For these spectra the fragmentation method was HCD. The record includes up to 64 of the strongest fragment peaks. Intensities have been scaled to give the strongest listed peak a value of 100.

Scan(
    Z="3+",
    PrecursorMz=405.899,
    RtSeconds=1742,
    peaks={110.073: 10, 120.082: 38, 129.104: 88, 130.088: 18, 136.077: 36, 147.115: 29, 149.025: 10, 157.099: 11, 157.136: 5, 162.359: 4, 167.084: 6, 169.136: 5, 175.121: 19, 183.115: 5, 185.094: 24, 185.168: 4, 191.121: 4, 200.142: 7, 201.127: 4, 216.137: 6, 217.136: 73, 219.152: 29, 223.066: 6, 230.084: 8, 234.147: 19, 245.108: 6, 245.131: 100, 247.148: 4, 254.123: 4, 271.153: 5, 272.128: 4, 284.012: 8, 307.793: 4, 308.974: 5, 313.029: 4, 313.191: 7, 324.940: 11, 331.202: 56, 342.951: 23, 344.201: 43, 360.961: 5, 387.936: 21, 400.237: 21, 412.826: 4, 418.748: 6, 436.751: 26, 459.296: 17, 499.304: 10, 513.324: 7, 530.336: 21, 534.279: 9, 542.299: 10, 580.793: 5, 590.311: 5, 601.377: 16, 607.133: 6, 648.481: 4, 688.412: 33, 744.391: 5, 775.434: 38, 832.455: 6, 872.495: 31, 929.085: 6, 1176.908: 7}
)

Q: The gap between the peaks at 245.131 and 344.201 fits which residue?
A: The residue matching the gap of 99.070 is valine (V), residue mass 99.068.

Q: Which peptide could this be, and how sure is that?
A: PFVPSSAAKPSK (very high)

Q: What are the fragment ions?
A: {"y1": 147.115, "y2": 234.147, "y3": 331.202, "y4": 459.296, "y5": 530.336, "y6": 601.377, "y7": 688.412, "y8": 775.434, "y9": 872.495, "y9^2": 436.751, "b2": 245.131, "b3": 344.201, "y1-H2O": 129.104, "y1-NH3": 130.088, "y2-H2O": 216.137, "y3-H2O": 313.191, "y3-H2O^2": 157.099, "a2": 217.136, "int(PS-H2O)": 167.084, "int(PS)": 185.094, "int(AK)": 200.142, "int(FV-CO)": 219.152, "int(FV)": 247.148, "int(PSS)": 272.128, "int(PSSAAK)": 542.299, "imm F": 120.082}